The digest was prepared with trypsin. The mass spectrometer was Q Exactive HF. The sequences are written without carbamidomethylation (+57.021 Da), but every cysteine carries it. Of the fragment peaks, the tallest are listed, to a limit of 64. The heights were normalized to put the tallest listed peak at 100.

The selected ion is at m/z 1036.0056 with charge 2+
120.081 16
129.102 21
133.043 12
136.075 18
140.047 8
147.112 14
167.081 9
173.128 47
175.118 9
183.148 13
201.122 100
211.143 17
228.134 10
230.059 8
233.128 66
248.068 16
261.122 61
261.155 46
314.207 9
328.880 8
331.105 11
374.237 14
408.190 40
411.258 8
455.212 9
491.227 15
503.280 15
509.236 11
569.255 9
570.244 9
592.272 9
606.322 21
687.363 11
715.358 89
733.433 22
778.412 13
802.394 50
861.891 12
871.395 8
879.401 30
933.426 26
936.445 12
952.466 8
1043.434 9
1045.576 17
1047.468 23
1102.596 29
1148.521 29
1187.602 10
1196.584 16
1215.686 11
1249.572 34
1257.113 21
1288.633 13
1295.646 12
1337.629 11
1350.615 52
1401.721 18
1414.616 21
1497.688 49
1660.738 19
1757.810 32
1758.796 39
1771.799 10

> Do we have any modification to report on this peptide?
No modification to report.

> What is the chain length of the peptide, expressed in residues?
Number of residues: 18.

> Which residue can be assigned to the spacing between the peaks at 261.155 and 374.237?
Gap of 113.082 observed, consistent with residue mass 113.084 for leucine or isoleucine (L/I).

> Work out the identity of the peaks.
147.112 is y1 | 261.155 is y2 | 374.237 is y3 | 503.280 is y4 | 715.358 is y6 | 802.394 is y7 | 933.426 is y8 | 1047.468 is y9 | 1148.521 is y10 | 1249.572 is y11 | 1350.615 is y12 | 1497.688 is y13 | 1660.738 is y14 | 1757.810 is y15 | 879.401 is y15^2+ | 201.122 is b2 | 314.207 is b3 | 411.258 is b4 | 129.102 is y1-H2O | 173.128 is a2 | 183.148 is internal-LP-CO | 211.143 is internal-LP | 228.134 is internal-IN | 233.128 is internal-PY-CO | 261.122 is internal-PY | 408.190 is internal-PYF | 455.212 is internal-PDEI | 509.236 is internal-PYFT | 569.255 is internal-PDEIN | 120.081 is immonium F | 136.075 is immonium Y

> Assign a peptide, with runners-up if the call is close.
1) SILPYFTTTNMSPDEINK, probability 0.99